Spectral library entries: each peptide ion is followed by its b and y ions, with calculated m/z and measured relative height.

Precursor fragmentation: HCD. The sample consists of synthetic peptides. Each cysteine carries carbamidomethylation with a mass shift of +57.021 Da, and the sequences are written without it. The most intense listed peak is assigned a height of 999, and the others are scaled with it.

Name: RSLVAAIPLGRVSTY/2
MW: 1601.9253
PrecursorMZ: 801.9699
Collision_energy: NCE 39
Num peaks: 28
182.081 235 y1
244.140 143 b2
283.129 204 y2
356.229 41 b7++
357.224 102 b3
370.161 31 y3
404.756 41 b8++
446.748 10 y8++
456.293 92 b4
527.330 153 b5
567.859 347 b11++
598.367 601 b6
617.393 31 b12++
625.330 41 y5
660.909 51 b13++
682.352 61 y6
711.451 999 b7
795.436 31 y7
808.504 20 b8
892.489 500 y8
921.588 102 b9
978.609 112 b10
1005.573 102 y9
1076.610 163 y10
1147.647 275 y11
1246.715 122 y12
1359.799 102 y13
1446.832 153 y14

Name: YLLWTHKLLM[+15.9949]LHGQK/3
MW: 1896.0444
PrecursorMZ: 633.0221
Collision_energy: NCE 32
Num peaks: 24
147.113 285 y1
275.171 55 y2
277.155 999 b2
332.193 296 y3
365.189 22 y6++
390.239 143 b3
469.252 252 y4
478.273 22 y8++
528.305 22 b8++
542.321 66 y9++
582.336 132 y5
610.850 340 y10++
658.365 22 b10++
661.374 527 y11++
729.371 132 y6
754.414 593 y12++
810.956 724 y13++
811.947 285 b13++
842.455 132 y7
867.498 132 y14++
955.539 187 y8
1083.634 121 y9
1220.693 44 y10
1321.741 22 y11

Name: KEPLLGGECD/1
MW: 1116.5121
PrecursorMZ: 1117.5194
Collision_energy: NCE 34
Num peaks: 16
258.145 230 b2
294.075 420 y2
355.198 40 b3
423.118 40 y3
468.282 160 b4
480.139 40 y4
537.161 210 y5
581.366 300 b5
638.387 70 b6
650.245 340 y6
695.409 60 b7
763.329 70 y7
824.451 140 b8
860.382 999 y8
984.482 60 b9
989.424 30 y9

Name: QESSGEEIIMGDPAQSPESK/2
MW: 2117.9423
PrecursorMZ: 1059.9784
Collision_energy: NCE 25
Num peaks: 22
147.113 20 y1
234.145 98 y2
460.240 685 y4
547.272 685 y5
675.331 157 y6
746.368 39 y7
747.279 39 b7
843.421 979 y8
860.363 137 b8
931.428 39 y18++
958.448 137 y9
973.447 137 b9
995.949 39 y19++
1015.469 999 y10
1104.488 118 b10
1146.510 450 y11
1259.594 431 y12
1372.678 98 y13
1501.720 98 y14
1572.685 39 b15
1659.717 98 b16
1687.784 39 y16

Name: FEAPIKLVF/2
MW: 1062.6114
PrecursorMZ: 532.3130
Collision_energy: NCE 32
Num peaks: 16
166.086 310 y1
265.155 50 y2
277.118 999 b2
348.155 160 b3
358.739 250 y6++
394.257 30 y7++
400.239 20 b7++
506.334 160 y4
558.292 30 b5
619.418 50 y5
686.387 30 b6
716.471 260 y6
787.508 280 y7
799.471 210 b7
898.540 100 b8
916.550 20 y8

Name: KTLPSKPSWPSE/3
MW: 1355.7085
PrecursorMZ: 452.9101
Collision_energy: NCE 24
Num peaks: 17
148.060 999 y1
230.150 70 b2
235.092 340 y2
328.211 20 b6++
332.145 360 y3
343.234 410 b3
420.253 30 b8++
440.287 30 b4
513.293 599 b9++
518.225 20 y4
527.319 90 b5
561.819 140 b10++
605.335 470 b11++
655.414 50 b6
702.309 40 y6
839.499 20 b8
1025.578 30 b9

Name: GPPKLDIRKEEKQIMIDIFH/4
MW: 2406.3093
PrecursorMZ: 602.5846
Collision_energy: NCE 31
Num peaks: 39
155.081 310 b2
156.077 999 y1
252.134 40 b3
303.145 250 y2
322.674 10 y5++
380.229 40 b4
388.194 30 y6++
416.229 120 y3
444.736 10 y7++
493.313 30 b5
507.291 130 b13+++
531.256 190 y4
544.986 160 b14+++
567.835 10 b10++
588.666 130 b15+++
600.666 779 y14+++
608.340 669 b6
626.361 50 b16+++
632.356 30 b11++
637.334 20 y10++
639.008 10 y15+++
644.340 290 y5
664.703 100 b17+++
676.703 30 y16+++
696.404 140 b12++
702.398 30 b18+++
719.401 60 y17+++
751.421 80 b19+++
751.752 699 y18+++
760.433 100 b13++
775.381 260 y6
816.975 50 b14++
882.495 20 b15++
888.465 110 y7
900.495 20 y14++
996.551 30 b17++
1014.551 40 y16++
1016.523 20 y8
1053.093 30 b18++

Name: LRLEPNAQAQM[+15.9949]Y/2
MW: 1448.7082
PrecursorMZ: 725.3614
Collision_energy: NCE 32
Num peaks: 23
182.081 100 y1
270.192 120 b2
329.117 819 y2
362.211 80 b6++
383.277 50 b3
397.730 340 b7++
457.175 100 y3
461.759 240 b8++
497.277 370 b9++
512.319 999 b4
528.212 70 y4
561.307 80 b10++
609.372 40 b5
634.824 120 b11++
656.271 30 y5
723.415 370 b6
727.308 20 y6
794.452 450 b7
922.510 869 b8
938.404 90 y8
993.548 569 b9
1121.606 589 b10
1268.642 20 b11